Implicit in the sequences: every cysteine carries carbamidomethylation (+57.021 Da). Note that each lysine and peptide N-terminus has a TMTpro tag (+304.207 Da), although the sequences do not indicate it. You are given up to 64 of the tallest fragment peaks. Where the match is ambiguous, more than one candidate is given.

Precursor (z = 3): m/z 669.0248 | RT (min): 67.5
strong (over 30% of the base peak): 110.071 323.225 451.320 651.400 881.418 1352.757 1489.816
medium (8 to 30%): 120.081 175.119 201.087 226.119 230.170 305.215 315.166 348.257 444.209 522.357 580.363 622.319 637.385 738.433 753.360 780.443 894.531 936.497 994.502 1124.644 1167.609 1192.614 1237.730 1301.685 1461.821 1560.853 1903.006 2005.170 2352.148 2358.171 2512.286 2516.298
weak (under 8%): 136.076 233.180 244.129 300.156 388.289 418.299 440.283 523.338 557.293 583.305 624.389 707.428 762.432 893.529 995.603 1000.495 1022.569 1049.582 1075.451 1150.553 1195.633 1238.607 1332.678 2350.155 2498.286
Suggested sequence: MGEMQLSSVTDAK
Estimated confidence: 99%
Other possibilities: n/a
Chemical formula: C72[13C]14H147N17[15N]4O28S2; Calculated mass: 2004.0517 Da; Error: +0.4 ppm; Protein match: TIAM Rac1 associated GEF 1 (Tiam1, A0ABK0LCY7); Position in protein: 601-613; Taxon: Rattus norvegicus; Residues whose order the peaks leave open: M1-E3, S7-V9
Assignments: 451.32 = y1 | 522.36 = y2 | 637.39 = y3 | 738.43 = y4 | 1124.64 = y8 | 622.32 = b3 | 753.36 = b4 | 881.42 = b5 | 994.50 = b6 | 1150.55 = b8-H2O | 305.22 = tag ion

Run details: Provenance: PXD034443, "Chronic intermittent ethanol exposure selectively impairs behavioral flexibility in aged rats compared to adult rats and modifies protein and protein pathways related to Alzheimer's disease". Origin (species): Rattus norvegicus. Conditions of this sample: material: hippocampus; time: aged (70 weeks old at start); tmt mix: ethanol gavage and water gavage rats; fraction: 3. Protease: trypsin. MS/MS acquired on Q Exactive HF.